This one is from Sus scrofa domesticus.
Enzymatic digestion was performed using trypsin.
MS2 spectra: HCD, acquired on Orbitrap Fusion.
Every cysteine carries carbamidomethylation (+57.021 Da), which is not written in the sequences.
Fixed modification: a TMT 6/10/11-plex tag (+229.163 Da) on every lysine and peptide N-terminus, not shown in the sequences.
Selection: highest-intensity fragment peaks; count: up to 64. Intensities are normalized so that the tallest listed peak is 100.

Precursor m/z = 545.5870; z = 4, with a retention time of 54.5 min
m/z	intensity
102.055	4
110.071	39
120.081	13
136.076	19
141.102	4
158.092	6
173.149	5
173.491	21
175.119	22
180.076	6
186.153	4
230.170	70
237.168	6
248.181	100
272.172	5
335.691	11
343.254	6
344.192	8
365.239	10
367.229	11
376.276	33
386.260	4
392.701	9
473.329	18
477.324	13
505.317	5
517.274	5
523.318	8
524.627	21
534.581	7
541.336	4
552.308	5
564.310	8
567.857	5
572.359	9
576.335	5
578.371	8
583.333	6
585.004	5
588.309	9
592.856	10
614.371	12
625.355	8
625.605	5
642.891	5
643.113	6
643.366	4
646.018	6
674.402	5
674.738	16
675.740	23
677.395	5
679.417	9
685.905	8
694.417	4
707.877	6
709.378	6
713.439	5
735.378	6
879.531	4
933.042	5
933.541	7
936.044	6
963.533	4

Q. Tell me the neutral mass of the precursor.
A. 2178.319 Da = 4 × (m/z − 1.00728).

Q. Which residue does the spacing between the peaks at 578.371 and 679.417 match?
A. The peaks are 101.046 apart, matching threonine (T) with residue mass 101.048.

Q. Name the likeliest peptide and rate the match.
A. LKETDRVSITTTK
Confidence: 99%

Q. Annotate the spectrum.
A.
mz,ion
102.055,imm E
230.170,whole tag
343.254,b1
376.276,y1
477.324,y2
523.318,b5^2
541.336,precursor-NH3^4
567.857,y8^2
578.371,y3
592.856,b6-NH3^2
679.417,y4
685.905,b8-NH3^2
694.417,b8^2
879.531,y6

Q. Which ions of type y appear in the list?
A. y1, y2, y3, y4, y6 and y8.

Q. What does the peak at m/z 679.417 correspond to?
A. At m/z 679.417: y4, corresponding to the last 4 residues (TTTK), charge 1+.

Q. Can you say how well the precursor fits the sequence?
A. Against the calculated m/z of 545.5871, the error is -0.1 ppm.